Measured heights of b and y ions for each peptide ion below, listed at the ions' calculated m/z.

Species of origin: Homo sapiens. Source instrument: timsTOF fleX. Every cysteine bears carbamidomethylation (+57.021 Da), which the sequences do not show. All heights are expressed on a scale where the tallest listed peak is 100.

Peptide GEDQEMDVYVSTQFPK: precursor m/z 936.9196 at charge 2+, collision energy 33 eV
244.1656 : 58% "y2"
391.2340 : 37% "y3"
430.1569 : 27% "b4"
519.2925 : 44% "y4"
559.1995 : 30% "b5"
620.3402 : 22% "y5"
690.2399 : 34% "b6"
707.3723 : 100% "y6"
805.2668 : 37% "b7"
806.4407 : 30% "y7"
904.3353 : 26% "b8"
969.5040 : 29% "y8"
1067.3986 : 25% "b9"
1068.5724 : 27% "y9"
1166.4670 : 35% "b10"
1183.5994 : 12% "y10"
1253.4990 : 25% "b11"
1314.6399 : 5% "y11"

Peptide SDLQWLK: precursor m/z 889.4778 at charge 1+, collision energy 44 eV
444.2089 : 24% "b4"
446.2762 : 100% "y3"
574.3348 : 40% "y4"
630.2882 : 85% "b5"
687.4188 : 43% "y5"
743.3723 : 60% "b6"

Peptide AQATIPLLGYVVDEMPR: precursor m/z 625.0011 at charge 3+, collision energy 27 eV
403.2122 : 60% "y3"
485.2718 : 58% "b5"
589.7974 : 65% "y10^2"
647.2817 : 100% "y5"
694.8658 : 81% "y12^2"
695.4086 : 43% "b7"
746.3502 : 48% "y6"
845.4186 : 11% "y7"
865.5142 : 63% "b9"
1028.5775 : 91% "b10"

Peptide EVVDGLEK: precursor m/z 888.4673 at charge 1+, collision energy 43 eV
446.2609 : 76% "y4"
561.2878 : 89% "y5"
613.3192 : 98% "b6"
660.3563 : 100% "y6"
742.3618 : 65% "b7"
759.4247 : 89% "y7"

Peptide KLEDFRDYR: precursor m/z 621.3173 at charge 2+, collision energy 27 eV
338.1823 : 100% "y2"
371.2289 : 51% "b3"
756.3787 : 32% "y5"
789.4254 : 6% "b6"
871.4057 : 18% "y6"
904.4523 : 78% "b7"
1000.4483 : 25% "y7"
1067.5156 : 28% "b8"

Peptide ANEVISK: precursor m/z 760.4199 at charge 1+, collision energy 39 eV
315.1299 : 84% "b3"
347.2289 : 100% "y3"
414.1983 : 63% "b4"
527.2824 : 37% "b5"
575.3399 : 53% "y5"
614.3144 : 43% "b6"
689.3828 : 44% "y6"

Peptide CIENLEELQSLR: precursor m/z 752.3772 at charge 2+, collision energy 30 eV
274.1220 : 100% "b2"
288.2030 : 39% "y2"
375.2350 : 86% "y3"
403.1646 : 74% "b3"
503.2936 : 81% "y4"
517.2075 : 64% "b4"
616.3777 : 55% "y5"
630.2916 : 71% "b5"
745.4203 : 48% "y6"
759.3342 : 61% "b6"
874.4629 : 81% "y7"
888.3768 : 52% "b7"
987.5469 : 73% "y8"
1001.4608 : 34% "b8"
1101.5898 : 71% "y9"
1129.5194 : 76% "b9"
1216.5514 : 60% "b10"
1230.6324 : 48% "y10"

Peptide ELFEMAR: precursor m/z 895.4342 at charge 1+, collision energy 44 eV
243.1339 : 62% "b2"
377.1966 : 100% "y3"
519.2449 : 58% "b4"
653.3076 : 49% "y5"
766.3916 : 72% "y6"

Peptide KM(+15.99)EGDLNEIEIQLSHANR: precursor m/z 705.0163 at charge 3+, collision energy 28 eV
360.1990 : 28% "y3"
413.2199 : 100% "y7^2"
462.2017 : 51% "b4"
467.2028 : 56% "b8^2"
523.7448 : 96% "b9^2"
577.2286 : 59% "b5"
584.2899 : 63% "y5"
588.2661 : 84% "b10^2"
590.8253 : 70% "y10^2"
697.3740 : 84% "y6"
708.8374 : 77% "b12^2"
765.3795 : 54% "b13^2"
804.3557 : 39% "b7"
825.4326 : 45% "y7"
933.3982 : 74% "b8"
938.5167 : 60% "y8"
969.9649 : 70% "b17^2"
992.9733 : 12% "y17^2"
1046.4823 : 90% "b9"
1067.5592 : 51% "y9"
1175.5249 : 68% "b10"
1288.6089 : 84% "b11"

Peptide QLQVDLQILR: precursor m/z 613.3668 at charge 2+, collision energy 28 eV
242.1499 : 38% "b2"
288.2030 : 28% "y2"
370.2085 : 71% "b3"
401.2871 : 53% "y3"
469.2769 : 46% "b4"
529.3456 : 37% "y4"
642.4297 : 69% "y5"
757.4567 : 100% "y6"
856.5251 : 56% "y7"
984.5837 : 55% "y8"
1097.6677 : 23% "y9"

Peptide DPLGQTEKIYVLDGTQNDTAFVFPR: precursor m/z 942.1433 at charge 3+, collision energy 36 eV
419.2345 : 37% "y7^2"
419.2401 : 60% "y3"
597.7988 : 100% "y10^2"
815.9198 : 52% "b15^2"
837.4617 : 27% "y7"
952.4887 : 5% "y8"
978.4967 : 70% "y17^2"
994.4840 : 48% "b18^2"
1042.5442 : 47% "y18^2"
1080.5264 : 6% "b20^2"
1194.5902 : 30% "y10"
1250.1294 : 38% "y22^2"

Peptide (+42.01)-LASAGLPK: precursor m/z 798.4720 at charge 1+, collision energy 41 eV
244.1656 : 72% "y2"
314.1711 : 100% "b3"
442.2296 : 65% "b5"
555.3137 : 69% "b6"
572.3402 : 97% "y6"

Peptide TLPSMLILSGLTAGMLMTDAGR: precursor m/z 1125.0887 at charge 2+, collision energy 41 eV
519.2521 : 64% "y5"
650.2927 : 71% "y6"
756.4324 : 63% "b7"
763.3767 : 57% "y7"
869.5165 : 60% "b8"
894.4172 : 72% "y8"
951.4387 : 26% "y9"
956.5485 : 100% "b9"
1022.4758 : 43% "y10"
1123.5234 : 21% "y11"
1126.6541 : 41% "b11"
1293.6290 : 46% "y13"
1380.6610 : 23% "y14"

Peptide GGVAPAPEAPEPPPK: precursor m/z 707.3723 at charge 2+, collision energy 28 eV
438.2711 : 100% "y4"
453.2456 : 89% "b6"
735.4036 : 67% "y7"
961.4989 : 83% "y9"
1129.5887 : 95% "y11"